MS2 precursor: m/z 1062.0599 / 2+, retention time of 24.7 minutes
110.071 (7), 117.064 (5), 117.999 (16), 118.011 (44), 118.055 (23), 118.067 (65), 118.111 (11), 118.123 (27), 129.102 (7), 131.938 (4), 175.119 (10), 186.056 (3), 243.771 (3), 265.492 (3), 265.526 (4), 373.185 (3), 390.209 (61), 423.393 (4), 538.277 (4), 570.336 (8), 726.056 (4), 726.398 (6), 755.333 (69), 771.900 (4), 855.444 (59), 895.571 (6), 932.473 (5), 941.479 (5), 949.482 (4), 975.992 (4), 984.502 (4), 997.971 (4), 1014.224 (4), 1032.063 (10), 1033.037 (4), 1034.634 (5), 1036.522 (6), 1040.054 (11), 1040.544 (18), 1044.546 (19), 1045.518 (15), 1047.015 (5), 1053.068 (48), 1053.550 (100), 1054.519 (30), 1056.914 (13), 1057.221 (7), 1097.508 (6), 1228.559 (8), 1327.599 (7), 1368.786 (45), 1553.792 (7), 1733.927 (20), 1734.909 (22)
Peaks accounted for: {"y1": 175.119, "y3-NH3": 373.185, "y3": 390.209, "b5": 570.336, "y6": 755.333, "y15++": 855.444, "b8": 895.571, "y17-H2O++": 932.473, "y17++": 941.479, "b10-NH3": 1034.634, "p-H2O++": 1053.068, "p-NH3++": 1053.550, "y11": 1228.559, "y12": 1327.599, "b13": 1368.786, "y14": 1553.792, "b16": 1733.927}
Assignment: KLGDRLIVGVTTDSYDQSR 0.90
Formula: C90H151N27O32
Theoretical neutral mass: 2122.1018 Da
Taxon: Akkermansia muciniphila
Measured neutral mass: 2122.105 Da

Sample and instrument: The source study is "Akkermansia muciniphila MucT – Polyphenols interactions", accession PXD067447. organism=Akkermansia muciniphila ATCC BAA-835. The sample: strain: MucT (ATCC BAA-835); material: cells; medium: basal medium; treatment: vehicle control; time: 21 h. Digestion of the proteins employed trypsin. The spectra come from Orbitrap Exploris 480, and fragmentation was by HCD.